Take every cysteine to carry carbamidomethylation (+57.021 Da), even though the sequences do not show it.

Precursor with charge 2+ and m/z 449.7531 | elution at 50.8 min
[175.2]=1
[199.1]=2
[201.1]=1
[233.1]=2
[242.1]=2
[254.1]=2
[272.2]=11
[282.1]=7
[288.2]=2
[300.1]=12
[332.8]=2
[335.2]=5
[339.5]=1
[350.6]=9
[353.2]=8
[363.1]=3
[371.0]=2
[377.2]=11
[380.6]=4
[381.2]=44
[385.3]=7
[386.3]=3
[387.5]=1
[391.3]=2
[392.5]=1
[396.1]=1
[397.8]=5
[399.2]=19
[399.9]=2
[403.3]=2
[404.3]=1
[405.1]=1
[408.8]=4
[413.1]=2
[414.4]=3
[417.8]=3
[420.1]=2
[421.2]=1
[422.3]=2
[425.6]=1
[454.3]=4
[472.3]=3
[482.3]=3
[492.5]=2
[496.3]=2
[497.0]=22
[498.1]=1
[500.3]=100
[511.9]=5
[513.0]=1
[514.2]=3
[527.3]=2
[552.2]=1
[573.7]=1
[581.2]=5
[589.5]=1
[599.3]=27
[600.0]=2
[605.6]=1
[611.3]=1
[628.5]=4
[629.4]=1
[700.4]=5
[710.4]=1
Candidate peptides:
- GLEDVLPR | low
- AVVES(fo)LPR | very low
More than one sequence is compatible with the scan.
Neutral mass: 897.492 Da
Peak assignments under the best match: 599.3 y5+, 300.1 b3+, 272.2 y2+ or a3+, 282.1 b3-H2O+, 385.3 y3+, 514.2 b5+, 254.1 y2-H2O+, 496.3 b5-H2O+

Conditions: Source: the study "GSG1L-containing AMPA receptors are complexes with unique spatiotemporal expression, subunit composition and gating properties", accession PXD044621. Source organism: Rattus norvegicus. The study characterises AMPA receptor complexes containing the auxiliary subunit GSG1L in rat brain. GSG1L-containing complexes were affinity purified from solubilized brain membranes of wild-type rats with three anti-GSG1L antibodies, with GSG1L knockout brain as negative control, and co-purified proteins were quantified by LC-MS/MS. Proteins were cut into peptides with trypsin. Data acquired on LTQ Orbitrap Elite. The fragment scans are low resolution (about ±0.5 m/z).